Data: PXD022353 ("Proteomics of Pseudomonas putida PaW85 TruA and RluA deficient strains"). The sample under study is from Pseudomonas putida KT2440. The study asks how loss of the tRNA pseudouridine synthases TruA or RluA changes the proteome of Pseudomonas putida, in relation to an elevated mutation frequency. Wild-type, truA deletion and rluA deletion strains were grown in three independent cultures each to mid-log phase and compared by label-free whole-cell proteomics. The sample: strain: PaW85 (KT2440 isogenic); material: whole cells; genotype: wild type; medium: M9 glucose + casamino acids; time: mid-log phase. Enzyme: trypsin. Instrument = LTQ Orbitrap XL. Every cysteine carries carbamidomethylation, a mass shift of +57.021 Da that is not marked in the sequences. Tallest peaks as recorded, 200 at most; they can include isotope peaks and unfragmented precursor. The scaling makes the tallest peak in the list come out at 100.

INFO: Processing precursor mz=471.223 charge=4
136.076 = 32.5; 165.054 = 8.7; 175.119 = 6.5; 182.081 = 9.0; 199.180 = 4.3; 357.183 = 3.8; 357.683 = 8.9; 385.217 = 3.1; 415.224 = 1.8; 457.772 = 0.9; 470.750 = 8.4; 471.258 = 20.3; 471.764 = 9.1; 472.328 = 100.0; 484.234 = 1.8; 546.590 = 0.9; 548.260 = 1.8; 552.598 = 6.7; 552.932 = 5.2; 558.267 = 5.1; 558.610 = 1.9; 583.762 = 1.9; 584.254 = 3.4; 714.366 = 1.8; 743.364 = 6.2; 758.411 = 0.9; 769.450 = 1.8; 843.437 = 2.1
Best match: GVRDVTDHSQKENAYY
Match probability: 0.90
Alternative assignments: none found
Mods: none
Molecular formula: C80H120N24O29
Calculated mass: 1880.8653 Da
Backbone bonds with an ion: 4 of 15
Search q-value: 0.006
Protein: Fe/S biogenesis protein NfuA (nfuA, Q88KB2)
Stretches of unproven order: G1-D7, H8-S9, K11-Y15
Fragment assignments:
* 136.08 = Y immonium
* 182.08 = y_1
* 484.23 = b_9++
* 548.26 = b_10++
* 743.36 = b_7